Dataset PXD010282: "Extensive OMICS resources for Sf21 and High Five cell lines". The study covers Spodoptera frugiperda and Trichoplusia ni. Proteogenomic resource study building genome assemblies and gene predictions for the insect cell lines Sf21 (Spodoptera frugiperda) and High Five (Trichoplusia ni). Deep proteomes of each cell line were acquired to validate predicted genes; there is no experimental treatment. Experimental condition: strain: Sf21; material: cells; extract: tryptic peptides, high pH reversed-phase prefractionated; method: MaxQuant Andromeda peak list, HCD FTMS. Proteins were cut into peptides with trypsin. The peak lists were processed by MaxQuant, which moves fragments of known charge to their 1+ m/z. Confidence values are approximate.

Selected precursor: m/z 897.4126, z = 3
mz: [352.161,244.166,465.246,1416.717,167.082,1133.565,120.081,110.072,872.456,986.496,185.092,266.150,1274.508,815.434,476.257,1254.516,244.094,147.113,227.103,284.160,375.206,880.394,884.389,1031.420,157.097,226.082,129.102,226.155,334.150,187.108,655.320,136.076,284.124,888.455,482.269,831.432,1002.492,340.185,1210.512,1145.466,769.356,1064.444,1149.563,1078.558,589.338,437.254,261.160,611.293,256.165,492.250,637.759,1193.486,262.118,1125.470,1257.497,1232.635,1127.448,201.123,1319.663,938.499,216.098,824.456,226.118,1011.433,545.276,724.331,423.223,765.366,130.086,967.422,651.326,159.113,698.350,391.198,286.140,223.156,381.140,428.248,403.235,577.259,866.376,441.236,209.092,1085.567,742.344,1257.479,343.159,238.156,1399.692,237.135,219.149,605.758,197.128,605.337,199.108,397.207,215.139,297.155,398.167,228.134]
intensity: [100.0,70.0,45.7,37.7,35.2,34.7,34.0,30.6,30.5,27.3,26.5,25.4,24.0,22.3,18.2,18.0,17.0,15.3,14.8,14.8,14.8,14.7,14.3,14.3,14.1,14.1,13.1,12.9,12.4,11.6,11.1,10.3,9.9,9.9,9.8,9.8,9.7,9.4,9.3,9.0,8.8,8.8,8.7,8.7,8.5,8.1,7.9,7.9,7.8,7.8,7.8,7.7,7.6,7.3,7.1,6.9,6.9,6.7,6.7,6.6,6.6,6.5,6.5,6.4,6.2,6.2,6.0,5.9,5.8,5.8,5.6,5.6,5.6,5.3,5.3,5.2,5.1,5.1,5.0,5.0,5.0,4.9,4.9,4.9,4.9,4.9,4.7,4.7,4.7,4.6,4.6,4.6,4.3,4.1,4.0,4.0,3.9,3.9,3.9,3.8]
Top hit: DVHIW[+3.9949]NDM[+15.9949]NEPSVFNGPEITMPK (0.80) / something else (0.20)
Explained peaks: b3 at 352.161, y2 at 244.166, b4 at 465.246, y13 at 1416.717, internal PS-H2O at 167.082, y10 at 1133.565, imm. F at 120.081, imm. H at 110.072, y8 at 872.456, y9 at 986.496, internal PS at 185.092, internal PSV-H2O at 266.150, b10 at 1274.508, y7 at 815.434, y4 at 476.257, internal NE at 244.094, y1 at 147.113, internal EP at 227.103, internal PSV at 284.160, y3 at 375.206, b7 at 884.389, b8 at 1031.420, internal PS-CO at 157.097, internal NE-H2O at 226.082, y1-H2O at 129.102, y2-H2O at 226.155, b3-H2O at 334.150, a2 at 187.108, b5 at 655.320, internal GPE at 284.124, internal PEI at 340.185, b10-CH4SO at 1210.512, b9 at 1145.466, b6 at 769.356, y5 at 589.338, a4 at 437.254, b10^2 at 637.759, internal FN at 262.118, y11 at 1232.635, b9-H2O at 1127.448, y12 at 1319.663, internal NE-CO at 216.098, internal PSVFN at 545.276, y1-NH3 at 130.086, b8-CH4SO at 967.422, y12-H2O^2 at 651.326, b7-H2O at 866.376, internal PEIT at 441.236, internal EP-H2O at 209.092, b10-NH3 at 1257.479, y13-NH3 at 1399.692, internal VH at 237.135, internal IT-H2O at 197.128, internal EP-CO at 199.108, internal GPEI at 397.207, internal IT at 215.139, internal NGPE at 398.167